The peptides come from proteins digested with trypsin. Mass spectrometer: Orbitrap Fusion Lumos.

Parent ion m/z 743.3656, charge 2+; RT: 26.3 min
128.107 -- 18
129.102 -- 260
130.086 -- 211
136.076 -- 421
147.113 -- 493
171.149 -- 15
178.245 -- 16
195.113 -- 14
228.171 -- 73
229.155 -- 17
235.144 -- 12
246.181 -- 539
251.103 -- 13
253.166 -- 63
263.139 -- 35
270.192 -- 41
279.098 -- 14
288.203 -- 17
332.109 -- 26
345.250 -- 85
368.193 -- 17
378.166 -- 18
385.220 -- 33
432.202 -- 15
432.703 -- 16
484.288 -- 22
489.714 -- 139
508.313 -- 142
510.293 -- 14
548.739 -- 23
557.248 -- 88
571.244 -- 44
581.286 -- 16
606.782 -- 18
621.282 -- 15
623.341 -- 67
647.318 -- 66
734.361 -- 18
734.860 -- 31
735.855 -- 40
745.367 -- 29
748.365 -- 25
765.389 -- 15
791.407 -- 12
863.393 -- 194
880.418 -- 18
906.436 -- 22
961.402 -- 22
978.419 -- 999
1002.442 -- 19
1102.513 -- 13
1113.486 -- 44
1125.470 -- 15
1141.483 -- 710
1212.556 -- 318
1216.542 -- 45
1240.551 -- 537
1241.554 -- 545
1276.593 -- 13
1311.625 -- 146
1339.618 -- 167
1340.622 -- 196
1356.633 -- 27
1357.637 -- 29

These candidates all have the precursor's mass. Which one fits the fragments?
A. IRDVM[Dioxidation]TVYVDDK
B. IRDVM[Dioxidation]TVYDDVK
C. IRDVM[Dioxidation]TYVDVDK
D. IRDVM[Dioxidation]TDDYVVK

Select D (IRDVM[Dioxidation]TDDYVVK). How many b and y ions match? 9 for A, 11 for B, 9 for C and 20 for D.

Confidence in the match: 90%
Ion assignments:
  129.102 y1-H2O
  130.086 y1-NH3
  136.076 immonium Y
  147.113 y1
  228.171 y2-H2O
  229.155 y2-NH3
  235.144 internal YV-CO
  246.181 y2
  251.103 internal DY-CO
  253.166 b2-NH3
  263.139 internal YV
  270.192 b2
  279.098 internal DY
  332.109 internal TDD
  345.250 y3
  368.193 b3-NH3
  378.166 internal DYV
  385.220 b3
  432.202 b7++
  432.703 b7++ iso1
  484.288 b4
  489.714 b8++
  508.313 y4
  571.244 b9++
  623.341 y5
  647.318 b5
  734.361 precursor-H2O++
  734.860 precursor-NH3++
  748.365 b6
  863.393 b7
  961.402 b8-NH3
  978.419 b8
  1002.442 y8
  1113.486 a9
  1141.483 b9
  1212.556 a10
  1216.542 y10
  1240.551 b10
  1241.554 b10 iso1
  1311.625 a11
  1339.618 b11
  1340.622 b11 iso1